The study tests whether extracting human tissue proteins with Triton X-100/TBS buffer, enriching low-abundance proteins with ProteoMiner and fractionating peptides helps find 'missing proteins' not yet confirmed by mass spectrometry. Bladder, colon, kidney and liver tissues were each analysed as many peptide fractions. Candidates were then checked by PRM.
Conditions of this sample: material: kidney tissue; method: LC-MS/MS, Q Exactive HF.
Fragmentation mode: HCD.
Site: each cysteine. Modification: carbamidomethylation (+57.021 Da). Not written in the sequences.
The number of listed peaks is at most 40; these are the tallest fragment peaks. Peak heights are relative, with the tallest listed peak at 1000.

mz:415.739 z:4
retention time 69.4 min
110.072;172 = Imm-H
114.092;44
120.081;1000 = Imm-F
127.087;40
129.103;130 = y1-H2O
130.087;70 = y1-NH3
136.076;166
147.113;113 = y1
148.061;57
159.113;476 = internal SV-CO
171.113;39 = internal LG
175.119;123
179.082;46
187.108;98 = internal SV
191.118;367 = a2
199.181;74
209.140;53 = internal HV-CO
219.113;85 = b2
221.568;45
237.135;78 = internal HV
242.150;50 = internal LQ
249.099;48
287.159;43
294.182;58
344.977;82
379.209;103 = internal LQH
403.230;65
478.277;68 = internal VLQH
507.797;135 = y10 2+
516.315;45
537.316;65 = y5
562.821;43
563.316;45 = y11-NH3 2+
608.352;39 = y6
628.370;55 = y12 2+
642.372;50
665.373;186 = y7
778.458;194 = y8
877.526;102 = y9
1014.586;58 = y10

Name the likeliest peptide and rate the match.
AFSVLQHVLGAGPHVK, almost certain, 99%

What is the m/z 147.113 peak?
What appears at m/z 147.113 is y1, namely the last residue (K), charge 1+.

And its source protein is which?
Cytochrome b-c1 complex subunit 2, mitochondrial (UQCRC2, P22695), residues 285 to 300.

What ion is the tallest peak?
The peak at m/z 120.081 comes from Imm-F, that is, the immonium ion of phenylalanine.

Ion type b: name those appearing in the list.
b2.